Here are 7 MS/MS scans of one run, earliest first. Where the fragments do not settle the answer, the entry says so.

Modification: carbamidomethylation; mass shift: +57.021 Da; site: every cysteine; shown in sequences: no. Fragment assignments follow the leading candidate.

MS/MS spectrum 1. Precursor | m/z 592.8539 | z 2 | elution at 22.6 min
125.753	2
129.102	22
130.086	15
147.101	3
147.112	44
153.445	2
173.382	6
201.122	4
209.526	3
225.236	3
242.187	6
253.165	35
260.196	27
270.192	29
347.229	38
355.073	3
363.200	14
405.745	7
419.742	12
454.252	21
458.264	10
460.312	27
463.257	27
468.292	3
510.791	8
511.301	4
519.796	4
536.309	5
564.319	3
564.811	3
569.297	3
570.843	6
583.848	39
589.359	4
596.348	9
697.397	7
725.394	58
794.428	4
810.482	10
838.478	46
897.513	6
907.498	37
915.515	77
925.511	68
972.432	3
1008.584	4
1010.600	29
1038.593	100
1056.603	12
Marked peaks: y1 +K = 147.11, y2 +L = 260.20, y3 +S = 347.23, y4 +I = 460.31, y5 +E = 589.36, y8 +PTQ = 915.52, y8++ = 458.26, y9++ +R = 536.31, b2 +LR = 270.19, b4 +PT = 468.29, b5 +Q = 596.35, b6 +E = 725.39, b6++ = 363.20, b7 +I = 838.48, b7++ = 419.74, b8 +S = 925.51, b8++ = 463.26, b9 +L = 1038.59, b9++ = 519.80, y1-H2O = 129.10, y1-NH3 = 130.09, y2-H2O = 242.19, b2-NH3 = 253.17, b8-H2O = 907.50, b8-H2O++ = 454.25, b9-H2O++ = 510.79, a6 = 697.40, a7 = 810.48, a8 = 897.51, a9 = 1010.60, prec-H2O++ = 583.85, IS internal = 201.12
Best hit: LRPTQEISLK
Assignment confidence: near certain
Cleavages seen: 8 of 9 | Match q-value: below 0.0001 | Source protein: Small ribosomal subunit protein uS4 (rpsD, A0A0D8FYR5) | Neutral mass: 1183.693 Da | Stretches of unproven order: P3-T4

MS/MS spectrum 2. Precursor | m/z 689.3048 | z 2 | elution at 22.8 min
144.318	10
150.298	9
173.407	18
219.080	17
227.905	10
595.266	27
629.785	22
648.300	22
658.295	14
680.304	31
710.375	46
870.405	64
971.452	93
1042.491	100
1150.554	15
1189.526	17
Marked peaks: y6 = 710.38, y7 +C = 870.41, y8 +T = 971.45, y9 +A = 1042.49, y10 +M(+15.99) = 1189.53, y10++ = 595.27, prec-H2O++ = 680.30, M(+15.99)A internal = 219.08
Best hit: TSM(+15.99)ATCGYETIK
Assignment confidence: very likely
Cleavages seen: 5 of 11 | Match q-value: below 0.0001 | Source protein: Putative oxidoreductase (FEAC_05060, A0A0D8FWX2) | Neutral mass: 1376.595 Da | Stretches of unproven order: T1-S2, G7-K12

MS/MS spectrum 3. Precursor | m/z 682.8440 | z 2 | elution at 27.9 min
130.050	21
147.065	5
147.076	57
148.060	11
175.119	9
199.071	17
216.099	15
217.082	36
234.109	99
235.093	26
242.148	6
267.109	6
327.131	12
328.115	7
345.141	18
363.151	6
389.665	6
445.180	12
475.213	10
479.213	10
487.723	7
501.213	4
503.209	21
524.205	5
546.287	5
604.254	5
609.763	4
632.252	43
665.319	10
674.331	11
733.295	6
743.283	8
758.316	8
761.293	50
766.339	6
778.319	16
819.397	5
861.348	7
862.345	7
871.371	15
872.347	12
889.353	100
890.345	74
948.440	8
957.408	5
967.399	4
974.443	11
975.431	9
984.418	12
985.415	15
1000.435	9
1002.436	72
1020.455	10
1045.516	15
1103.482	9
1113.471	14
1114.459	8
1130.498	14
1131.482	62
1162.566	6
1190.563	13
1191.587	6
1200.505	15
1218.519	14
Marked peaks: y1 +R = 175.12, y4 +ELE = 546.29, y9 = 1045.52, b7 = 819.40, b8 +E = 948.44, b10 +LE = 1190.56, a10 = 1162.57, prec-NH3++ = 674.33
Best hit: YRGAELEELER
Assignment confidence: very likely
Cleavages seen: 4 of 10 | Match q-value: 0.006 | Source protein: Short chain dehydrogenase (FEAC_14400, A0A0D8FU45) | Neutral mass: 1363.673 Da | Stretches of unproven order: Y1-R2, G3-E7, L9-E10

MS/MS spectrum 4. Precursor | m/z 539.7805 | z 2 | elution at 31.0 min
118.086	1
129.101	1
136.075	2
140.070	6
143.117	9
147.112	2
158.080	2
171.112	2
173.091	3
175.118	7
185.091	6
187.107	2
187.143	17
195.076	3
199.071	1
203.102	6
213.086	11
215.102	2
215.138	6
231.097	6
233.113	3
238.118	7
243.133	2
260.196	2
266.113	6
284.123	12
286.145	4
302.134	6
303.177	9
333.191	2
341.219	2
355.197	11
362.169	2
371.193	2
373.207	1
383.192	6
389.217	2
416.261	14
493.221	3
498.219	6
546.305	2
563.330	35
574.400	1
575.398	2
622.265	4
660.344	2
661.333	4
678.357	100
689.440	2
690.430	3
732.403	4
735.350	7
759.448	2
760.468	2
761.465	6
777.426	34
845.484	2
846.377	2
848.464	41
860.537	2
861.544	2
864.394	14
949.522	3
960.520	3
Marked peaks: y1 +R = 175.12, y2 +Q = 303.18, y3 +L = 416.26, y4 +F = 563.33, y5 +D = 678.36, y6 +V = 777.43, y6++ = 389.22, y7 +A = 848.46, y8 +T = 949.52, b2 +ET = 231.10, b3 +A = 302.13, y4-NH3 = 546.31, y5-H2O = 660.34, y5-NH3 = 661.33, b2-H2O = 213.09, b3-H2O = 284.12, b4-H2O = 383.19, b5-H2O = 498.22, a2 = 203.10, AV-CO internal = 143.12, AV internal = 171.11, TA internal = 173.09, VD-CO internal = 187.11, VD internal = 215.10, VDF internal = 362.17
Best hit: ETAVDFLQR
Assignment confidence: near certain
Cleavages seen: 8 of 8 | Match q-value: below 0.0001 | Source protein: DUF885 domain-containing protein (FEAC_05090, A0A0D8FX93) | Neutral mass: 1077.546 Da | Stretches of unproven order: none

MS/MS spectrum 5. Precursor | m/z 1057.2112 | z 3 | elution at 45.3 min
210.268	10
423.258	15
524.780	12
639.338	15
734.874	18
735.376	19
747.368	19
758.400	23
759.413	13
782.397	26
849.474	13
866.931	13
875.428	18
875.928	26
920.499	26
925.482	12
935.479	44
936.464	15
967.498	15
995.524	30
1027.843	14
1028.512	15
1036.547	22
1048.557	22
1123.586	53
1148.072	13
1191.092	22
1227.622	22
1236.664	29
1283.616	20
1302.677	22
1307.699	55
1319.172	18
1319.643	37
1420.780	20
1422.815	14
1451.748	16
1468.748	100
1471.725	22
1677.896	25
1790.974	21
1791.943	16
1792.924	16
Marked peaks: y3 +YLK = 423.26, y8 = 995.52, y9 +Q = 1123.59, y10 +I = 1236.66, y11 +A = 1307.70, y12 +I = 1420.78, y15 +AAD = 1677.90, b5 = 639.34, b7 +PL = 849.47, b8 +A = 920.50, b9 +Q = 1048.56, b9++ = 524.78, b14++ = 782.40, b16++ +AD = 875.43, b18++ +IA = 967.50, y13-H2O++ = 759.41, b16++ isotope = 875.93
Best hit: ILM(+15.99)HQPLAQMQGQAADIAIQAEQIMYLK
Assignment confidence: very likely
Cleavages seen: 12 of 27 | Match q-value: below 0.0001 | Source protein: ATP-dependent Clp protease proteolytic subunit (clpP1, A0A0D8FVW7) | Neutral mass: 3168.612 Da | Stretches of unproven order: I1-Q5, P6-L7, M10-Q13, A15-D16, A21-M25, Y26-K28

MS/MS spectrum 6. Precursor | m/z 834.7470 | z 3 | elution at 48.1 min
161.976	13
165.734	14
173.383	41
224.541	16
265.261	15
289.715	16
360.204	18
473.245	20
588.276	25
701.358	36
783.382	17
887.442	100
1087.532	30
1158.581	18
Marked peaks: y4 = 473.25, y5 +D = 588.28, y6 +I = 701.36, y7 +W = 887.44, y9 +TV = 1087.53, y10 +A = 1158.58
Best hit: AGDVFAEVDAGAQLATVWIDNPSR
Assignment confidence: very likely
Cleavages seen: 6 of 23 | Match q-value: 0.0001 | Source protein: 2,3-dehydroadipyl-CoA hydratase (paaF1, A0A0D8FZ04) | Neutral mass: 2501.219 Da | Stretches of unproven order: A1-L14, T16-V17, N21-R24

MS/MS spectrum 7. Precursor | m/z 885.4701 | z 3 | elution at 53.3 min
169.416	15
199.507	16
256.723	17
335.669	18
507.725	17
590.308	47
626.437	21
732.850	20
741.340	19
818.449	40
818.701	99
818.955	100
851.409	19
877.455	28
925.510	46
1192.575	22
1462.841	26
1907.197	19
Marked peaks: y5 = 590.31, y8 +SLS = 877.46, y10 +WE = 1192.58, b9 = 925.51, b14 = 1462.84
Best hit: RGELEAGLVPDVLLWESLSPGNFR
Assignment confidence: toss-up
Neutral mass: 2653.388 Da

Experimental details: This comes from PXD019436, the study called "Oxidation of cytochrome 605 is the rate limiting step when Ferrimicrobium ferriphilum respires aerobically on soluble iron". Taxon: Ferrimicrobium acidiphilum DSM 19497. Experimental condition: strain: DSM 19497; material: cells. The digestion used trypsin. These are HCD spectra acquired on Orbitrap Fusion.